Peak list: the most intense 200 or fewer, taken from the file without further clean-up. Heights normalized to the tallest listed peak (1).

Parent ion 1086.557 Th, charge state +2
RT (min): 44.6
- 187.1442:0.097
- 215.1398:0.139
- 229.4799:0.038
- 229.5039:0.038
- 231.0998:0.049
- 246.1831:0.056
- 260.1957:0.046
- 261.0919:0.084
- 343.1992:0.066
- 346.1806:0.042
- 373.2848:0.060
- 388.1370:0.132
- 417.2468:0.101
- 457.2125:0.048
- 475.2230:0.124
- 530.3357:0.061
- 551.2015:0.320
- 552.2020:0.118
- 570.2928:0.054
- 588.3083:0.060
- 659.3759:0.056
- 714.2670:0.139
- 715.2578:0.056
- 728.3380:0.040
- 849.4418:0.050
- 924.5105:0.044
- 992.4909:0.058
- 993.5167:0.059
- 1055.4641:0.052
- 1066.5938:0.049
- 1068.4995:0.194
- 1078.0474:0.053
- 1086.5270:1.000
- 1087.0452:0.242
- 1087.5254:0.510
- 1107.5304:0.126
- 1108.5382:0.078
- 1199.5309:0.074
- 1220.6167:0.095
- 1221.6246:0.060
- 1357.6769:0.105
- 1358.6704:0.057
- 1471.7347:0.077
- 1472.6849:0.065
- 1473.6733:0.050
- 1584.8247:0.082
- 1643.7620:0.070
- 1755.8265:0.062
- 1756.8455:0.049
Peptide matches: {"TLMELLNHLDGFEELGNVK": 0.99}
PTMs: none; Formula: C96H154N24O31S; Calculated monoisotopic mass: 2171.0933 Da; Share of listed intensity explained: 33%; Backbone bonds with an ion: 12 of 18; Residues whose order the peaks leave open: T1-L2, D10-E13, G16-N17, V18-K19
Fragment annotation: {"215.1398": "b2", "1107.5304": "y10", "475.2230": "b4", "1357.6769": "y12", "417.2468": "y4", "187.1442": "a2", "1220.6167": "y11", "261.0919": "int ME", "1584.8247": "y14", "1108.5382": "y10 iso1", "1471.7347": "y13", "343.1992": "y3-NH3", "530.3357": "y5", "1221.6246": "y11 iso1", "588.3083": "b5", "1358.6704": "y12 iso1", "246.1831": "y2", "659.3759": "y6", "570.2928": "b5-H2O", "1078.0474": "prec-NH3^2+", "849.4418": "y15^2+", "457.2125": "b4-H2O", "346.1806": "b3"}

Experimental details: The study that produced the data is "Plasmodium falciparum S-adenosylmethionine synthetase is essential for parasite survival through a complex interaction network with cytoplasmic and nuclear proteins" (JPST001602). The sample: organism: Plasmodium falciparum; strain: NF54; extract: streptavidin pull-down of biotinylated proteins; method: nanoLC-MS/MS Orbitrap Exploris 480 DDA positive mode. Proteins were proteolysed with trypsin. Fragmentation type: HCD.